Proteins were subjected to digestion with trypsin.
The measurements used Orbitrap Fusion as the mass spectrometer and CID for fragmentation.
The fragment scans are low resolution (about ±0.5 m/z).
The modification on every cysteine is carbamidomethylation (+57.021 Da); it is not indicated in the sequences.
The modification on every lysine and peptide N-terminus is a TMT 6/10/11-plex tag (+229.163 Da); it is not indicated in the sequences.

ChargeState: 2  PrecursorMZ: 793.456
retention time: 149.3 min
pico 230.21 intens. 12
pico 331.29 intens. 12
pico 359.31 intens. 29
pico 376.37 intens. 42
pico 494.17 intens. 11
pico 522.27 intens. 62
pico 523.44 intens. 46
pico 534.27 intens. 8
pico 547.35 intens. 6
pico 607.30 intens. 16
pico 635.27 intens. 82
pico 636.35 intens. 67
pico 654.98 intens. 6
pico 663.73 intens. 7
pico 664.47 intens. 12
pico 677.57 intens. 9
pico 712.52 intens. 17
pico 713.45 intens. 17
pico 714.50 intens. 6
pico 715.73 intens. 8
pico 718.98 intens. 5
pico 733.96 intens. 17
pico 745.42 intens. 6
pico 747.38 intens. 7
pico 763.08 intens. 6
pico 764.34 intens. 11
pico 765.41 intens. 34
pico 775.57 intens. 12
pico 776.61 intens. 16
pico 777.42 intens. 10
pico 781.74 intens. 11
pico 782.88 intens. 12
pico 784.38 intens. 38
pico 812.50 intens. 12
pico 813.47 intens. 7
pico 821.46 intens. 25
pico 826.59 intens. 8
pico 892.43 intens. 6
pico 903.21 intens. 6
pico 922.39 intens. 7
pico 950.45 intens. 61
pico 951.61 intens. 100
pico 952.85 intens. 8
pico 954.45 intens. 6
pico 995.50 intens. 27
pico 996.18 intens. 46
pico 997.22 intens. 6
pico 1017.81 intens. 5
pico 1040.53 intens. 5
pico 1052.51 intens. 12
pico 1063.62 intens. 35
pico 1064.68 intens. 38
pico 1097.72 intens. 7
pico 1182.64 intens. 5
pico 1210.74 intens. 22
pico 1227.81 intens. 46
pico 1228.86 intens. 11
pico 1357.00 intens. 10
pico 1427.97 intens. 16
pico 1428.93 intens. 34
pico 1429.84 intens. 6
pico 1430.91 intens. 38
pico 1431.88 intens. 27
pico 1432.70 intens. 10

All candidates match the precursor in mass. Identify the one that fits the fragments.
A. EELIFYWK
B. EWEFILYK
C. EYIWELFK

C fits best.

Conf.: high
Fragment assignments: a1 331.29, b1 359.31, y1 376.37, a2 494.17, b2 522.27, a3 607.30, b3 635.27, y4-H2O 747.38, y4 765.41, precursor-H2O++ 784.38, b4 821.46, a5 922.39, b5 950.45, y5 951.61, b6 1063.62, y6 1064.68, a7 1182.64, b7 1210.74, y7 1227.81, y7 isotope 1228.86